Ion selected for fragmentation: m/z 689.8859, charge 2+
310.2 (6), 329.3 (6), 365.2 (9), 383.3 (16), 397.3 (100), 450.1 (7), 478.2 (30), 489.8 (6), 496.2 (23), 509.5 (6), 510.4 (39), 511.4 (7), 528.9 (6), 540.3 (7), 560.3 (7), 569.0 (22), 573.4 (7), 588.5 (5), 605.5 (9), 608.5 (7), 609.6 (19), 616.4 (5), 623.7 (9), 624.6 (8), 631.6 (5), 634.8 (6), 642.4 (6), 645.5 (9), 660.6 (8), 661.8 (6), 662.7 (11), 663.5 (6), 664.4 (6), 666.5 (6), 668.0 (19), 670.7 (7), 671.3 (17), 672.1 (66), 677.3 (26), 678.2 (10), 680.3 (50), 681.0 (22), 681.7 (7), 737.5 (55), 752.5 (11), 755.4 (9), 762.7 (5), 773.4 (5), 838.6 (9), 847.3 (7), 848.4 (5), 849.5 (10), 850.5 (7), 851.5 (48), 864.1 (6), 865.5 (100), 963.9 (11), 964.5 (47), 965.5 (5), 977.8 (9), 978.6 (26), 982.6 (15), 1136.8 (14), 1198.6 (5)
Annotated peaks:
* 310.2 = y2
* 397.3 = y3
* 510.4 = y4
* 609.6 = y5
* 737.5 = y6
* 865.5 = y7
* 978.6 = y8
* 489.8 = y8++
* 540.3 = y9++
* 1136.8 = y10
* 569.0 = y10++
* 642.4 = b6
* 982.6 = b9
* 1198.6 = b11
* 383.3 = b4-H2O
* 496.2 = b5-H2O
* 752.5 = b7-H2O
* 851.5 = b8-H2O
* 964.5 = b9-H2O
* 681.0 = parent-H2O++
* 511.4 = y4 13C
ID: ELGTIQQVISER[+6.0201]
Estimated probability: 99%
Next best: none
Theoretical neutral mass: 1377.7559 Da | Precursor mass error: +1.0 ppm | Intensity explained: 56% | Bonds covered: 10 of 11 | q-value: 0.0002 | Protein: Collagen alpha-3(VI) chain (Col6a3, E9PWQ3) | Residues: 1190-1201 | Organism: Mus musculus | Measured neutral mass: 1377.757 Da | Residues whose order the peaks leave open: E1-L2

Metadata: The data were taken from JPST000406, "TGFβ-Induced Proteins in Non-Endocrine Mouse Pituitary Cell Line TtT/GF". The material is from Mus musculus. The sample: strain: TtT/GF; material: cultured cells; silac mix: vehicle (light) and TGFβ (heavy); fraction: fraction 3. Protease for the digest: trypsin. Mass spectrometer: LTQ Orbitrap. Fragment masses are of low resolution, good to about 0.5 m/z.